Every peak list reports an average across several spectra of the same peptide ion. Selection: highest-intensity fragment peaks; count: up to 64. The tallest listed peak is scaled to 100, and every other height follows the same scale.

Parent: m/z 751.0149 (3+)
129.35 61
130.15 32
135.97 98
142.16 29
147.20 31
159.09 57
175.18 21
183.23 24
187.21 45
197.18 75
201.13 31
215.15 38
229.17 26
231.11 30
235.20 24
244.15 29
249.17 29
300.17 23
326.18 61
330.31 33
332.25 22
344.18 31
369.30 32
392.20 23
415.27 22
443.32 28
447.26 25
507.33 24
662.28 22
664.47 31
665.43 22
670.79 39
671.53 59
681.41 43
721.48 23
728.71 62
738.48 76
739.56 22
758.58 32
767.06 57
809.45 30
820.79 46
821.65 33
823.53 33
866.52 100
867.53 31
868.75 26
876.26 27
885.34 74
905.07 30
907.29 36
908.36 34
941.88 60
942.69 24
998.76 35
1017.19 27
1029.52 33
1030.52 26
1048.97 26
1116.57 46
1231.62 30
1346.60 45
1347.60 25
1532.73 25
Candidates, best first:
1) LTEVYLWDDSYGAGPHDGQK (99%)
Modifications: none
Chemical formula: C101H143N25O34
Backbone bonds with an ion: 15 of 19
Fragment annotation: 135.97 [immonium Y], 147.20 [y1], 159.09 [immonium W], 187.21 [a2], 197.18 [b2-H2O], 215.15 [b2], 332.25 [y3], 344.18 [b3 or y10 3+], 415.27 [a4], 443.32 [b4], 447.26 [y4], 681.41 [y6], 721.48 [y7-NH3], 738.48 [y7], 739.56 [y7 isotope], 767.06 [y14 2+], 809.45 [y8], 823.53 [y15 2+], 866.52 [y9], 867.53 [y9 isotope], 905.07 [y16 2+], 1029.52 [y10], 1030.52 [y10 isotope], 1116.57 [y11], 1231.62 [y12], 1346.60 [y13], 1347.60 [y13 isotope], 1532.73 [y14]

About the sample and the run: Species: Zea mays. The data were collected using HCD fragmentation. Fragments were measured at unit resolution, so match them within 0.5 m/z.